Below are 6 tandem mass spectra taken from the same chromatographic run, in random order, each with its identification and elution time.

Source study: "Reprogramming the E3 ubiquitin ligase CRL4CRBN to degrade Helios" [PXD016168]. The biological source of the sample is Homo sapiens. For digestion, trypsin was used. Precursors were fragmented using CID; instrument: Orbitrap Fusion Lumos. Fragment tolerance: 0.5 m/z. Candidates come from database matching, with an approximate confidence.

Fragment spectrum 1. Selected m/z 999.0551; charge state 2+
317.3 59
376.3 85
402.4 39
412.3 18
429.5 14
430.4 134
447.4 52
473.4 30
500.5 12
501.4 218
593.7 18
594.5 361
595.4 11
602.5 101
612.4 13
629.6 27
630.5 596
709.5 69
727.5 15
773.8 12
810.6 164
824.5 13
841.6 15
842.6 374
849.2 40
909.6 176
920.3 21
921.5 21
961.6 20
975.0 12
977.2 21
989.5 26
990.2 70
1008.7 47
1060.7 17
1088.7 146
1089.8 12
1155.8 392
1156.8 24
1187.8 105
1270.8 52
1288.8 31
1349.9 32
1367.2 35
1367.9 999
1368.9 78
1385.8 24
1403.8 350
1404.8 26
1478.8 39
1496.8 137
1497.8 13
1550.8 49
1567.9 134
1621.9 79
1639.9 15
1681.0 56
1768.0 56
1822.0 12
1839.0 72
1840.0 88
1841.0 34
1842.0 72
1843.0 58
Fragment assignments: b1 at 317.3; y1 at 376.3; a2 at 402.4; b2-H2O at 412.3; b2 at 430.4; y2 at 447.4; a3 at 473.4; b3 at 501.4; y3 at 594.5; y3 iso1 at 595.4; a4 at 602.5; b4-H2O at 612.4; b4 at 630.5; b5 at 727.5; y5 at 810.6; b6-H2O at 824.5; b6 at 842.6; y6 at 909.6; b7 at 989.5; prec-H2O^2+ at 990.2; y7 at 1008.7; b8 at 1088.7; b8 iso1 at 1089.8; y8 at 1155.8; y8 iso1 at 1156.8; b9 at 1187.8; b10 at 1288.8; y10-H2O at 1349.9; y10 at 1367.9; y10 iso1 at 1368.9; b11-H2O at 1385.8; b11 at 1403.8; b11 iso1 at 1404.8; y11-H2O at 1478.8; y11 at 1496.8; y11 iso1 at 1497.8; y12 at 1567.9; b13 at 1621.9; y13 at 1681.0
Candidate peptides:
#1 [TMT6plex]-SLAEPDFVVTDFAK[TMT6plex] [99%]
RT: 182.9 min

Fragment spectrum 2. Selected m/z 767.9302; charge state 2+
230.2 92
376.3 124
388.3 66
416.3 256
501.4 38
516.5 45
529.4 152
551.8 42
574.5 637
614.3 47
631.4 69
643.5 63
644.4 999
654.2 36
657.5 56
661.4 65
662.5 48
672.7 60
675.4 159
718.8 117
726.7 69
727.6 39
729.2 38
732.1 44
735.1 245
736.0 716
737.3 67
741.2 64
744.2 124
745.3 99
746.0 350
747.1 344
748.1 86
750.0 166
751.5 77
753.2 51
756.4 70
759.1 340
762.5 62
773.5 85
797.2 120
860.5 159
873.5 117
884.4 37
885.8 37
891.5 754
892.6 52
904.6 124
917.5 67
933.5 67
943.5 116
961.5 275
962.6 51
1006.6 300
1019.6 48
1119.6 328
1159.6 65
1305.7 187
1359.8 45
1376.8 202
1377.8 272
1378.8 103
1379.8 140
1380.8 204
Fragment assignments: y1 at 376.3; a1 at 388.3; b1 at 416.3; a2 at 501.4; b2 at 529.4; y3 at 574.5; b3 at 644.4; y4-H2O at 657.5; y4 at 675.4; b4-NH3 at 756.4; prec-H2O^2+ at 759.1; y5 at 762.5; b4 at 773.5; b5 at 860.5; y6-H2O at 873.5; y6 at 891.5; y6 iso1 at 892.6; a6 at 933.5; b6-H2O at 943.5; b6 at 961.5; b6 iso1 at 962.6; y7 at 1006.6; y8 at 1119.6; b8 at 1159.6
Candidate peptides:
#1 [TMT6plex]-WLDESTPTK[TMT6plex] [99%]
RT: 85.5 min

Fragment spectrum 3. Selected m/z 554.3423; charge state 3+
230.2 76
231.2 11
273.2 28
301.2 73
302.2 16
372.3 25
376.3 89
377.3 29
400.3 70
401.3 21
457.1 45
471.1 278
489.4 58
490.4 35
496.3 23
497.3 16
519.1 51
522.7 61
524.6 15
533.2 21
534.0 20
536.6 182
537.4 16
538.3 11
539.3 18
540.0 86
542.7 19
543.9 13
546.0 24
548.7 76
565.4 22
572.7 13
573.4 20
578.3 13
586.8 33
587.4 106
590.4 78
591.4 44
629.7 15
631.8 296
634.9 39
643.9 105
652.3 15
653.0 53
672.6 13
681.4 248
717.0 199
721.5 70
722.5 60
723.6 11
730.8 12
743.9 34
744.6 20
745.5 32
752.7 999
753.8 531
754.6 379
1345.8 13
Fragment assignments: y1 at 376.3; y1 iso1 at 377.3; y6^2+ at 471.1; y2 at 489.4; b4 at 496.3; b9^2+ at 536.6; b10^2+ at 586.8; y3 at 590.4; y9^2+ at 631.8; b11^2+ at 643.9; y10^2+ at 681.4; b6 at 721.5
Candidate peptides:
#1 LWVPQPPPRTIK[TMT6plex] [99%]
RT: 97.9 min

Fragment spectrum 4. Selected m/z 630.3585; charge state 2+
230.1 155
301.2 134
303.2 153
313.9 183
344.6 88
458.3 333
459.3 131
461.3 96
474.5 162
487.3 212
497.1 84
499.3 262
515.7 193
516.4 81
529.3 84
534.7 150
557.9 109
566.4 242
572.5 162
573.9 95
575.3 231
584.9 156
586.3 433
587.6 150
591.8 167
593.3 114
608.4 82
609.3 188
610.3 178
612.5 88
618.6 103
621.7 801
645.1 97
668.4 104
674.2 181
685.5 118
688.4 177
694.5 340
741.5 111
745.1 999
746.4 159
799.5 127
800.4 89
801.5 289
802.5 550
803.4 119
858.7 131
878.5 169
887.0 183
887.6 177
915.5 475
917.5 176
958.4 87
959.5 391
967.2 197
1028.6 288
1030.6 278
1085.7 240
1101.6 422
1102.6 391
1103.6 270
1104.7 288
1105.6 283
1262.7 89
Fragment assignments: b1 at 301.2; y4 at 458.3; y4 iso1 at 459.3; b2 at 461.3; y5 at 572.5; b3 at 575.3; prec-H2O^2+ at 621.7; y6-NH3 at 668.4; y6 at 685.5; b4 at 688.4; y7 at 799.5; b5 at 802.5; b5 iso1 at 803.4; a6 at 887.6; b6 at 915.5; y8 at 959.5; b7 at 1028.6; b8 at 1085.7
Candidate peptides:
#1 [TMT6plex]-AC[Carbamidomethyl]NLNLIGR [99%]
RT: 61.7 min

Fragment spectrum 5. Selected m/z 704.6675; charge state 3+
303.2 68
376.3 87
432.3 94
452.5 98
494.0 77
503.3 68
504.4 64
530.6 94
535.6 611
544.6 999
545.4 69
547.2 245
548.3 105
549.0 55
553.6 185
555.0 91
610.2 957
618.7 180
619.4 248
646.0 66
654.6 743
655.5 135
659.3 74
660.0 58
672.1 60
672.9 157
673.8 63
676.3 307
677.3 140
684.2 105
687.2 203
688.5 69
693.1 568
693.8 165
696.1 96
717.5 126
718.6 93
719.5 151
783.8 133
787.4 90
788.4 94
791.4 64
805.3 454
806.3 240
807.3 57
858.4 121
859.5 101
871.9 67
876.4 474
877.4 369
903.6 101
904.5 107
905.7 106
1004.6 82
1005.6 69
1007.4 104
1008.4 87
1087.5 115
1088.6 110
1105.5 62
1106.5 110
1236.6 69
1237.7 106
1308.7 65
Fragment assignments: y2 at 303.2; y3 at 432.3; b8-H2O^2+ at 544.6; y4 at 547.2; y4 iso1 at 548.3; b8^2+ at 553.6; y9^2+ at 555.0; b10^2+ at 654.6; y5-NH3 at 659.3; y5 at 676.3; y5 iso1 at 677.3; b5 at 717.5; b12^2+ at 783.8; y6-H2O at 787.4; y6-NH3 at 788.4; y6 at 805.3; y6 iso1 at 806.3; y7-H2O at 858.4; y7 at 876.4; b6 at 903.6; b7 at 1004.6; y8 at 1007.4; b8 at 1105.5; b9 at 1236.6
Candidate peptides:
#1 [TMT6plex]-PVGSFWTTMAEEDEQR [99%]
RT: 147.5 min

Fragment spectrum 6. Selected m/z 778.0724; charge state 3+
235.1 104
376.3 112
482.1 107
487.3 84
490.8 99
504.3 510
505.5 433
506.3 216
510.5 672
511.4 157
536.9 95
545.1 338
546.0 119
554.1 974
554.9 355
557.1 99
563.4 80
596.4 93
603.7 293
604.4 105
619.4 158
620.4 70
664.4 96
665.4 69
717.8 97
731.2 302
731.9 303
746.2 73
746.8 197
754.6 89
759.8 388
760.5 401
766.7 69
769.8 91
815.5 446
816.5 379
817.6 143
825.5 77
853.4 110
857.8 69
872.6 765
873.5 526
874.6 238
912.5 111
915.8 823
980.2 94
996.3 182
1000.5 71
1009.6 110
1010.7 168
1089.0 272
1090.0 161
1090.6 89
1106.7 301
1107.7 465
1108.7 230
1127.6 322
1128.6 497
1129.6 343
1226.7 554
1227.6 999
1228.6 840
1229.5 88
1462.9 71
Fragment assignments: y1 at 376.3; y2 at 504.3; y8^2+ at 554.1; y13^3+ at 557.1; y9^2+ at 603.7; y3 at 619.4; y3 iso1 at 620.4; b4 at 664.4; b11^2+ at 731.2; y12-H2O^2+ at 746.2; b12^2+ at 759.8; y5 at 815.5; b14^2+ at 857.8; y6 at 872.6; y6 iso1 at 873.5; y7 at 1009.6; y8 at 1106.7; b8 at 1127.6; b9 at 1226.7
Candidate peptides:
#1 [TMT6plex]-LYSAC[Carbamidomethyl]SSEVPHGPVDQK[TMT6plex] [99%]
RT: 65.6 min